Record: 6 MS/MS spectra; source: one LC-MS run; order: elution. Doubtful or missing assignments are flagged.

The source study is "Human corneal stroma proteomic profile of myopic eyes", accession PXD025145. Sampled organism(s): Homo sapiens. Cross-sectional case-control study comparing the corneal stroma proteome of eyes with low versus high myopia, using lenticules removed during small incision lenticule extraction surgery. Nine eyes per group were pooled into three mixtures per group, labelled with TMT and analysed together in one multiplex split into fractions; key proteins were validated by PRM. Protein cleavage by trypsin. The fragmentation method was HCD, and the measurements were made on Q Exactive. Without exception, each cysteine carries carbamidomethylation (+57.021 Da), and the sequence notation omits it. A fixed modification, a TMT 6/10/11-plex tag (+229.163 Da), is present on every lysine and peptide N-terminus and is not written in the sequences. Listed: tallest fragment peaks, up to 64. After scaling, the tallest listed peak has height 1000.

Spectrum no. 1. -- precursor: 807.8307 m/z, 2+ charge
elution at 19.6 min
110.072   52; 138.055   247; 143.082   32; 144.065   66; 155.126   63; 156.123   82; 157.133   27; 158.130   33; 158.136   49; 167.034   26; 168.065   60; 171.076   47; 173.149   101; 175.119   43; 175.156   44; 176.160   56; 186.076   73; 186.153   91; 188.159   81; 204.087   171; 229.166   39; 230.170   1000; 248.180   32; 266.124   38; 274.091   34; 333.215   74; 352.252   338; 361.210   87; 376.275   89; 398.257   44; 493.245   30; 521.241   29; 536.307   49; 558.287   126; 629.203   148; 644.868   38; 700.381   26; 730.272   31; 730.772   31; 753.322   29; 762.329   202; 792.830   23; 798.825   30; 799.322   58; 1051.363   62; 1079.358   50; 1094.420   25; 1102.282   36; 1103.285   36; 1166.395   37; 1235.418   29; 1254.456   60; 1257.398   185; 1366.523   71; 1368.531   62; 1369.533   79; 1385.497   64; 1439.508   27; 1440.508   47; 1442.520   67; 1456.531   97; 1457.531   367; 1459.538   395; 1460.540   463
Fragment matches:
m/z 376.275: y1 +K
m/z 536.307: y2 +C
m/z 1094.420: y6
m/z 1254.456: y7 +C
m/z 361.210: b1 +M
m/z 521.241: b2 +C
m/z 1079.358: b6
m/z 333.215: a1
m/z 493.245: a2
m/z 1051.363: a6
m/z 798.825: parent-H2O^2+
m/z 799.322: parent-NH3^2+
m/z 230.170: cleaved tag
Candidates:
#1 MCSCCECK and a sodium ion in place of a proton (+21.982 Da), position not fixed by the fragments | about even, 40%
Observed mass: 1613.647 Da

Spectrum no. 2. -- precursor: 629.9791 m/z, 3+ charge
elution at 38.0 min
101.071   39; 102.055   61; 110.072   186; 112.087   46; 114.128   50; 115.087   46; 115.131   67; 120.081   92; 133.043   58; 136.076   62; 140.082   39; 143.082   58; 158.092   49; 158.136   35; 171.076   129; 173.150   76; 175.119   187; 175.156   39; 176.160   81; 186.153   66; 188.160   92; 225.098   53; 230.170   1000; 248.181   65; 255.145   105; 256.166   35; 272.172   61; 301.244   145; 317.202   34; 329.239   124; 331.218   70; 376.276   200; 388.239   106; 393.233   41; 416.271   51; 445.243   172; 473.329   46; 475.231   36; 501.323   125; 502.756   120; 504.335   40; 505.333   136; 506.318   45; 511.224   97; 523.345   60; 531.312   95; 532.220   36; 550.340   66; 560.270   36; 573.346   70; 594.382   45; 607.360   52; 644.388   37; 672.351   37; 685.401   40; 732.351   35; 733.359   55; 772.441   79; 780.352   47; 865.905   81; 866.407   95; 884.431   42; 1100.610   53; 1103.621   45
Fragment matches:
m/z 376.276: y1 +K
m/z 523.345: y2 +F
m/z 594.382: y3 +A
m/z 502.756: y6^2+ +D(+21.98)CL
m/z 560.270: y7^2+ +D
m/z 780.352: y11^2+
m/z 329.239: b1 +V
m/z 416.271: b2 +S
m/z 884.431: b6
m/z 511.224: b7^2+ +D(+21.98)
m/z 505.333: y2-H2O
m/z 506.318: y2-NH3
m/z 301.244: a1
m/z 102.055: immonium E
m/z 110.072: immonium H
m/z 120.081: immonium F
m/z 133.043: immonium C(cam)
m/z 230.170: cleaved tag
Candidates:
#1 VSHSEDDCLAFK and a sodium ion in place of a proton (+21.982 Da), position not fixed by the fragments | highly likely, 90%
Protein's organism: Homo sapiens | Observed mass: 1886.915 Da

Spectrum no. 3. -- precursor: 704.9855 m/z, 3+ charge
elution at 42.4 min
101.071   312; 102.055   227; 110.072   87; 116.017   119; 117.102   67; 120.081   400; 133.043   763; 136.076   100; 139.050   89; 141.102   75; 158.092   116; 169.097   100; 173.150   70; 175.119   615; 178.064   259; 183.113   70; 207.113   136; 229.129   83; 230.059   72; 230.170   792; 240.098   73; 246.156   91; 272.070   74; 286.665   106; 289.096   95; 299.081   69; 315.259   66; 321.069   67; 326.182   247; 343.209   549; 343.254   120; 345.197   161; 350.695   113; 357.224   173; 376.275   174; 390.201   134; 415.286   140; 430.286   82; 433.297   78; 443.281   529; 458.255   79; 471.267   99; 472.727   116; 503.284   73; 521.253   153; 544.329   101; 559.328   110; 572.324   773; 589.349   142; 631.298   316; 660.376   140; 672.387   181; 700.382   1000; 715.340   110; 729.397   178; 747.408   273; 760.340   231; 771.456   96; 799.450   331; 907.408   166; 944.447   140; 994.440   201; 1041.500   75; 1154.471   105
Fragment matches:
m/z 175.119: y1 +R
m/z 246.156: y2 +A
m/z 343.209: y3 +P
m/z 471.267: y4 +Q
m/z 631.298: y5 +C
m/z 760.340: y6 +E
m/z 907.408: y7 +F
m/z 994.440: y8 +S
m/z 1154.471: y9 +C
m/z 443.281: b2 +NV
m/z 572.324: b3 +E
m/z 700.382: b4 +Q
m/z 799.450: b5 +V
m/z 158.092: y1-NH3
m/z 229.129: y2-NH3
m/z 326.182: y3-NH3
m/z 415.286: a2
m/z 544.329: a3
m/z 672.387: a4
m/z 771.456: a5
m/z 141.102: internal-PA-CO
m/z 169.097: internal-PA
m/z 289.096: internal-CQ
m/z 321.069: internal-CC
m/z 101.071: immonium Q
m/z 102.055: immonium E
m/z 120.081: immonium F
m/z 133.043: immonium C(cam)
m/z 230.170: cleaved tag
Candidates:
#1 NVEQVCCSFECQPAR | almost certain, 99%
Protein's organism: Homo sapiens | Observed mass: 2111.935 Da

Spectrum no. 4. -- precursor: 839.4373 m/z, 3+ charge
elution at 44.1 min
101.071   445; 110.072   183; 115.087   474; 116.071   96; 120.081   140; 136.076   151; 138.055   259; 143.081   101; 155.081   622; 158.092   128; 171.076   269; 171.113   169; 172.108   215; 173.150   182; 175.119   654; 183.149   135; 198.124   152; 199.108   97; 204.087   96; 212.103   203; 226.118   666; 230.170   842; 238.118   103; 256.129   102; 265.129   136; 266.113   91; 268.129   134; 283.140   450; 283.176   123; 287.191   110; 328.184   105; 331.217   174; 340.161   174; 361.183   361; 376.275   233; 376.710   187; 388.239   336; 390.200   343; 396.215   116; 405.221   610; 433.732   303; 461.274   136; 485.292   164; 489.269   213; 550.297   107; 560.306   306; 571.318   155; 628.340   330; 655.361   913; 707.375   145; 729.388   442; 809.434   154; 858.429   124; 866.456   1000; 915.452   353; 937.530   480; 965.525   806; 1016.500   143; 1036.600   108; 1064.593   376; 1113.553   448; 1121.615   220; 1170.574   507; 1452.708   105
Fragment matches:
m/z 175.119: y1 +R
m/z 361.183: y3 +GE
m/z 571.318: y5 +PI
m/z 628.340: y6 +G
m/z 729.388: y7 +T
m/z 858.429: y8 +E
m/z 915.452: y9 +G
m/z 1016.500: y10 +T
m/z 1113.553: y11 +P
m/z 1170.574: y12 +G
m/z 1452.708: y15 +GPQ
m/z 331.217: b1 +T
m/z 388.239: b2 +G
m/z 485.292: b3 +P
m/z 655.361: b5 +P(+15.99)G
m/z 809.434: b7 +PG
m/z 866.456: b8 +G
m/z 965.525: b9 +V
m/z 1064.593: b10 +V
m/z 1121.615: b11 +G
m/z 158.092: y1-NH3
m/z 937.530: a9
m/z 1036.600: a10
m/z 143.081: internal-P(+15.99)G-CO
m/z 155.081: internal-GP
m/z 171.076: internal-P(+15.99)G
m/z 171.113: internal-IG
m/z 198.124: internal-PQ-CO
m/z 199.108: internal-PT
m/z 212.103: internal-GPG
m/z 226.118: internal-PQ
m/z 238.118: internal-GPT-H2O
m/z 256.129: internal-GPT
m/z 268.129: internal-GPP(+15.99)
m/z 283.140: internal-GPQ
m/z 340.161: internal-GPQG
m/z 101.071: immonium Q
m/z 230.170: cleaved tag
Candidates:
#1 TGPP(+15.99)GPGGVVGPQGPTGETGPIGER | more likely than not, 75%
Observed mass: 2515.290 Da

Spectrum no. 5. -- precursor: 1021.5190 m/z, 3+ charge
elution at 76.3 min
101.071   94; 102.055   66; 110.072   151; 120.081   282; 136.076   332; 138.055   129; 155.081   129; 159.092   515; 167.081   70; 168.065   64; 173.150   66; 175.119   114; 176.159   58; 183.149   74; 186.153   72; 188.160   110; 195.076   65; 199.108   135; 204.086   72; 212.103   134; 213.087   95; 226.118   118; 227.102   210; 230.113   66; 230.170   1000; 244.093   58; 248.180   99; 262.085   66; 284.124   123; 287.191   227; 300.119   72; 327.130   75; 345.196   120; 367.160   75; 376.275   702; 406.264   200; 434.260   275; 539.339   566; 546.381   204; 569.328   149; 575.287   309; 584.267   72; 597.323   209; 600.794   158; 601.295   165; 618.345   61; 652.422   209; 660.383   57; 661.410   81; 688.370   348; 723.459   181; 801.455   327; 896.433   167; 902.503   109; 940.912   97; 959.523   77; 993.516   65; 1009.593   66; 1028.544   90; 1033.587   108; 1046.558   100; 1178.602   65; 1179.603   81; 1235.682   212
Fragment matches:
m/z 376.275: y1 +K
m/z 539.339: y2 +Y
m/z 652.422: y3 +I
m/z 723.459: y4 +A
m/z 1009.593: y7 +GTQ
m/z 1235.682: y9 +PE
m/z 618.345: y9^2+
m/z 345.196: b1 +N(+0.98)
m/z 575.287: b3 +TE
m/z 688.370: b4 +I
m/z 801.455: b5 +L
m/z 902.503: b6 +T
m/z 959.523: b7 +G
m/z 1046.558: b8 +S
m/z 1028.544: b8-H2O
m/z 199.108: internal-PE-CO
m/z 212.103: internal-QT-H2O
m/z 227.102: internal-PE
m/z 230.113: internal-QT
m/z 244.093: internal-DQ
m/z 284.124: internal-PEG
m/z 584.267: internal-PEGTQA
m/z 101.071: immonium Q
m/z 102.055: immonium E
m/z 136.076: immonium Y
m/z 159.092: immonium W
m/z 230.170: cleaved tag
Candidates:
#1 N(+0.98)TEILTGSWSDQTYPEGTQAIYK selected as M+1 | highly likely, 90%
Protein's organism: Homo sapiens | Observed mass: 3061.535 Da (M+1 peak)

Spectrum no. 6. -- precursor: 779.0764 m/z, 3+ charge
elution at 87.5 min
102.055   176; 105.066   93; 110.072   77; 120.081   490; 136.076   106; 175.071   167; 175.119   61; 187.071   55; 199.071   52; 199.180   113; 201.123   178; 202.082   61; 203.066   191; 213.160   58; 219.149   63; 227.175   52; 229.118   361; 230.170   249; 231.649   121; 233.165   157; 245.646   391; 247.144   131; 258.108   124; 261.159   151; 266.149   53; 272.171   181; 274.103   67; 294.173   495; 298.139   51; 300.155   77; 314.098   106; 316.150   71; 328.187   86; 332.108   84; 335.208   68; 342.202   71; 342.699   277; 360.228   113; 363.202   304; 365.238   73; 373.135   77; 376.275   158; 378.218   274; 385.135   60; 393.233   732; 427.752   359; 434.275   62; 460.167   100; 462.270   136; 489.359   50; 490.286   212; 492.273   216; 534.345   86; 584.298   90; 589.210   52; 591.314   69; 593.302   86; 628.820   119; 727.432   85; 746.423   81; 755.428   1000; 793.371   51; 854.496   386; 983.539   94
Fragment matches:
m/z 393.233: b1 +Y
m/z 490.286: b2 +P
m/z 755.428: b5 +PPA
m/z 854.496: b6 +V
m/z 983.539: b7 +E
m/z 175.071: y2-H2O
m/z 365.238: a1
m/z 727.432: a5
m/z 258.108: internal-DAA
m/z 266.149: internal-PPA
m/z 274.103: internal-SDA
m/z 298.139: internal-VES-H2O
m/z 300.155: internal-AVE
m/z 314.098: internal-ESD-H2O
m/z 316.150: internal-VES
m/z 328.187: internal-DIV
m/z 332.108: internal-ESD
m/z 342.202: internal-LID
m/z 360.228: internal-IVF
m/z 363.202: internal-PPPA
m/z 373.135: internal-DAAD
m/z 462.270: internal-PPPAV
m/z 591.314: internal-PPPAVE
m/z 102.055: immonium E
m/z 120.081: immonium F
m/z 136.076: immonium Y
m/z 230.170: cleaved tag
Candidates:
#1 YPPPAVESDAADIVFLIDSS | more likely than not, 80%
Observed mass: 2334.207 Da